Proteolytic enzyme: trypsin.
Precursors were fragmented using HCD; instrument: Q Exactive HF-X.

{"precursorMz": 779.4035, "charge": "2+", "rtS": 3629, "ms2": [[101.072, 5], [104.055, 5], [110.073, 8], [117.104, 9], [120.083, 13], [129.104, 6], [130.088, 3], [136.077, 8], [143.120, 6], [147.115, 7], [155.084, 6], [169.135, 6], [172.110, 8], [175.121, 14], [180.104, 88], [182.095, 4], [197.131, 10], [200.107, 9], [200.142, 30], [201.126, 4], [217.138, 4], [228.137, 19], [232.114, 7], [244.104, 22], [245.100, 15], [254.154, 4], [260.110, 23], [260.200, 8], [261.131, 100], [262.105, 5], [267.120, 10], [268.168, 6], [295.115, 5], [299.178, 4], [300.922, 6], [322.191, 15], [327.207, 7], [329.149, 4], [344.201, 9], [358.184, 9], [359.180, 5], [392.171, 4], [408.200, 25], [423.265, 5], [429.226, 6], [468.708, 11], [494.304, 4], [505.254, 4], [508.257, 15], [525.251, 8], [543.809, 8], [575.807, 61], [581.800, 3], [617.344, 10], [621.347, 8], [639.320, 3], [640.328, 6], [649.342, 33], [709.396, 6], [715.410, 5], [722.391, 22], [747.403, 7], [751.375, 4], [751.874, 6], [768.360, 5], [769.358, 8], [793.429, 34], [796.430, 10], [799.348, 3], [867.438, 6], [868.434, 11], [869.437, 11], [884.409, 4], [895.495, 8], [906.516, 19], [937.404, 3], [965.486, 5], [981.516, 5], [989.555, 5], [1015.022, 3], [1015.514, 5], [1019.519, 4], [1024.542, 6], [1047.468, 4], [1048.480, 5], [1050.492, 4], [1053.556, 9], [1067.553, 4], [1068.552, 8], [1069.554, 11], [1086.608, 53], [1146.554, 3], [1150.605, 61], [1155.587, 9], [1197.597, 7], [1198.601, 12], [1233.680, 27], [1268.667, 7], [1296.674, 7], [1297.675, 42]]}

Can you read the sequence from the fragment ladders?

The neutral mass of the precursor (m/z 779.4035, 2+) is 1556.792 Da.

y ladder (C-terminus first), start = water + proton (19.018):
y1 175.121: +156.103 = R
y2 322.191: +147.070 = F
y(n) 508.257: +186.066 = perhaps W, or A + D, or E + G (order unknown)
y(n) 621.347: +113.090 = L/I
y(n) 722.391: +101.044 = T
y(n) 793.429: +71.038 = A
y(n) 906.516: +113.087 = L/I
y(n) 1053.556: +147.040 = M(+15.99)
y(n) 1150.605: +97.049 = P
y(n) 1297.675: +147.070 = F
Subtract the last y ion from the whole peptide (MH+): 260.12 = perhaps L/I + M(+15.99), or P + Y (order unknown)

b series, reading in from the N-terminus, initial value a proton (1.007):
b2 261.131: +260.124 = perhaps L/I + M(+15.99), or P + Y (order unknown)
b3 408.200: +147.069 = F
b4 505.254: +97.054 = P

Partial sequence: [260.124]FPM(ox)LATL[186.066]FR. L is written for L/I.

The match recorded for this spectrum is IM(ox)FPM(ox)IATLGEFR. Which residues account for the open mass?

IM(ox) weighs 260.119, for the gap of 260.124.
GE weighs 186.064, for the gap of 186.066.
The peptide's calculated mass is 1556.773 Da.

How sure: firm, 99%
Assignments: 261.131 -> b2 | 1150.605 -> y10 | 575.807 -> y10++ | 1086.608 -> y10-CH4SO | 1297.675 -> y11 | 793.429 -> y7 | 649.342 -> y11++ | 1233.680 -> y11-CH4SO | 408.200 -> b3 | 722.391 -> y6 | 906.516 -> y8 | 322.191 -> y2 | 508.257 -> y4 | 175.121 -> y1 | 120.083 -> F immonium | 617.344 -> y11-CH4SO++ | 197.131 -> b2-CH4SO | 358.184 -> int(PM(ox)I) | 1053.556 -> y9 | 344.201 -> b3-CH4SO | 543.809 -> y10-CH4SO++ | 621.347 -> y5 | 747.403 -> prec-CH4SO++ | 989.555 -> y9-CH4SO | 104.055 -> M immonium | 505.254 -> b4 | 392.171 -> int(M(ox)FP)